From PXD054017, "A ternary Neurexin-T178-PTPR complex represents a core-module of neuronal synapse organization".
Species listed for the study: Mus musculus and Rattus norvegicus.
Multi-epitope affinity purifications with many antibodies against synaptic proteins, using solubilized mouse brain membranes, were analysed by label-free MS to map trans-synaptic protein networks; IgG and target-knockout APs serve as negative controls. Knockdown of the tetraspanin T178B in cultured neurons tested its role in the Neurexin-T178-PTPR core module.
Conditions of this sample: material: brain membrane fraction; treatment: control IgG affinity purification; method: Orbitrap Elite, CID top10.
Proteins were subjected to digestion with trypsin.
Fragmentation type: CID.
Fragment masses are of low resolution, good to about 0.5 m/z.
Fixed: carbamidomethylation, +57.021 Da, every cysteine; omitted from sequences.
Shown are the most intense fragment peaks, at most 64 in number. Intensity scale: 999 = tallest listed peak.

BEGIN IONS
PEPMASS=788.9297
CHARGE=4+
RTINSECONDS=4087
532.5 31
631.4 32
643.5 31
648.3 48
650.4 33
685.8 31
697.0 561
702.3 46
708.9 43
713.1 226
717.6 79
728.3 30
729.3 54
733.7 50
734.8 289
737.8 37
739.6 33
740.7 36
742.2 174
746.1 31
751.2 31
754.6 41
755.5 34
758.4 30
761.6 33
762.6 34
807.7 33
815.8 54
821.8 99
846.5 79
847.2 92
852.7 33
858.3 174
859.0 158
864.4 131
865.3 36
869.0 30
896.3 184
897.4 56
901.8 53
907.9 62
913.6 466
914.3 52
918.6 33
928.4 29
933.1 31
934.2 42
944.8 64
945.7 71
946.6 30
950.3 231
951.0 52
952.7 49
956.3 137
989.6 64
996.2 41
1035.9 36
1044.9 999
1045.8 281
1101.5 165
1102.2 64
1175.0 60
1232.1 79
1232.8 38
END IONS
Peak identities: 631.4 = y5; 702.3 = y6 +A; 896.3 = y16++; 945.7 = y17++ +V; 996.2 = y18++ +T; 1044.9 = y19++ +P; 697.0 = y19+++; 1101.5 = y20++ +L; 734.8 = y20+++; 821.8 = y22+++ +NF; 864.4 = y23+++ +Q; 913.6 = y24+++ +F; 956.3 = y25+++ +Q
Plausible peptides:
1. TSVQFQNFLPTVVHPGDLQTQLAVQTKR (99%)
Monoisotopic mass: 3151.6778 Da
Precursor mass error: +3.8 ppm
Share of listed intensity explained: 50%
Bonds covered: 11 of 27
Organism: Mus musculus